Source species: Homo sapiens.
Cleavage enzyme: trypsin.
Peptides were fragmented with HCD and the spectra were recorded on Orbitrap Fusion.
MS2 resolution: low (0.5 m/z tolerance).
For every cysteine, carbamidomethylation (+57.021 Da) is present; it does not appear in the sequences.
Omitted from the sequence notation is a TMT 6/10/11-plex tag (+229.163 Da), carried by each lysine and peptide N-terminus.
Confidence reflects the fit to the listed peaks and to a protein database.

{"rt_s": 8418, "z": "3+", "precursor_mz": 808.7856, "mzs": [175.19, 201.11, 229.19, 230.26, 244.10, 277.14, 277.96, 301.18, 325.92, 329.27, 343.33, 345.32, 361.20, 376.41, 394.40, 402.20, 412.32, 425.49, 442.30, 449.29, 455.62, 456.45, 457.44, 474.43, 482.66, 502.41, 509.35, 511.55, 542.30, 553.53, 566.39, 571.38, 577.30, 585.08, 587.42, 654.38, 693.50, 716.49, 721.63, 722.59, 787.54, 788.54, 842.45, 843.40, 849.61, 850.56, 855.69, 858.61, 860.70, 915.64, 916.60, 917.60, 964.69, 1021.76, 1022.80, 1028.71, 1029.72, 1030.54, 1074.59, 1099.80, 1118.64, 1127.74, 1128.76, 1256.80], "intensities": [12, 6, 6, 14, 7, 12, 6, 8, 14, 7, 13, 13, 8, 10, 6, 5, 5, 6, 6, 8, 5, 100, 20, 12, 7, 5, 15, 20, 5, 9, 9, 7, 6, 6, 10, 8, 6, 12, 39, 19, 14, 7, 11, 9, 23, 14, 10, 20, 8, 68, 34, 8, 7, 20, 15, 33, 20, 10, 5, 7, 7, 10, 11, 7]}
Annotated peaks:
y1+ +R	175.19
y3+ +AV	345.32
y4+ +E	474.43
y5+ +L	587.42
y6+ +E	716.49
y7+ +A	787.54
y7++	394.40
y8+ +A	858.61
y9+ +G	915.64
y10+ +L	1028.71
y11+ +V	1127.74
y12+ +E	1256.80
b1+ +L	343.33
b2+ +L	456.45
b3+ +P	553.53
b4++ +P	325.92
b5+ +A	721.63
b6+ +Q	849.61
b7+ +D	964.69
b8+ +G	1021.76
b8++	511.55
b2+ iso1	457.44
b5+ iso1	722.59
b6+ iso1	850.56
y9+ iso1	916.60
b8+ iso1	1022.80
y10+ iso1	1029.72
Rank 1: LLPPAQDGFEVLGAAELEAVR
Confidence: 99%
PTMs: only the fixed ones
Chemical formula: C107[13C]4H179N26[15N]O33
Calculated mass: 2423.3263 Da
Precursor error: +3.6 ppm
Bond coverage: 19 of 20
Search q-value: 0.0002
Source protein: Immunity-related GTPase family Q protein (IRGQ, Q8WZA9)
Protein positions: 178-198
Species: Homo sapiens
Precursor neutral mass: 2423.335 Da
Residues whose order the peaks leave open: A19-V20